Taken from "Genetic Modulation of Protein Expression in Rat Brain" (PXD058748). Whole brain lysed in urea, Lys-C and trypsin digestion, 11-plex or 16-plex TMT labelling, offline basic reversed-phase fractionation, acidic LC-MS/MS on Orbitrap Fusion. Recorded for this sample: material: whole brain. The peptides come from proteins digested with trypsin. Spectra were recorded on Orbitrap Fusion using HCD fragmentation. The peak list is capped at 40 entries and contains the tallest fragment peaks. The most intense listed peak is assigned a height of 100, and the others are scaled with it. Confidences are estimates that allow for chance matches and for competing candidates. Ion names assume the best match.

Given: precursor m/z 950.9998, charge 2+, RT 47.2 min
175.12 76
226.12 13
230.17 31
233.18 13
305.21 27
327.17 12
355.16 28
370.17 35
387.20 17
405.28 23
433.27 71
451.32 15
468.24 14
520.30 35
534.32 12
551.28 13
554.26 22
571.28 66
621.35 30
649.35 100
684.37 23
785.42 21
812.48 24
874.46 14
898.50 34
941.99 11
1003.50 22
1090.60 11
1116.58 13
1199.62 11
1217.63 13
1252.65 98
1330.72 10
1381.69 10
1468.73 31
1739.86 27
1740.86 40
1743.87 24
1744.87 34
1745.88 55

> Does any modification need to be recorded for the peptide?
Yes. On the peptide: a TMTpro tag on the N-terminus.

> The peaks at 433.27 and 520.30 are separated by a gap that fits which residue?
The gap is 87.03, which matches serine (S), residue mass 87.03.

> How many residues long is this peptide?
It has 14 residues.

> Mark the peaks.
175.12 -> y1 +R; 387.20 -> y3 +PD; 571.28 -> y5 +PS; 684.37 -> y6 +L; 785.42 -> y7 +T; 898.50 -> y8 +I; 1252.65 -> y11 +PQE; 1381.69 -> y12 +E; 1468.73 -> y13 +S; 433.27 -> b1 +[TMTpro]-Q; 520.30 -> b2 +S; 649.35 -> b3 +E; 874.46 -> b5 +PQ; 1003.50 -> b6 +E; 1116.58 -> b7 +I; 1217.63 -> b8 +T; 1330.72 -> b9 +L; 370.17 -> y3-NH3; 554.26 -> y5-NH3; 1199.62 -> b8-H2O; 405.28 -> a1; 621.35 -> a3; 941.99 -> parent-H2O^2+; 226.12 -> int(PQ); 355.16 -> int(EPQ); 468.24 -> int(PQEI); 305.21 -> intact tag

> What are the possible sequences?
[TMTpro]-QSEPQEITLPSPDR, high, 99%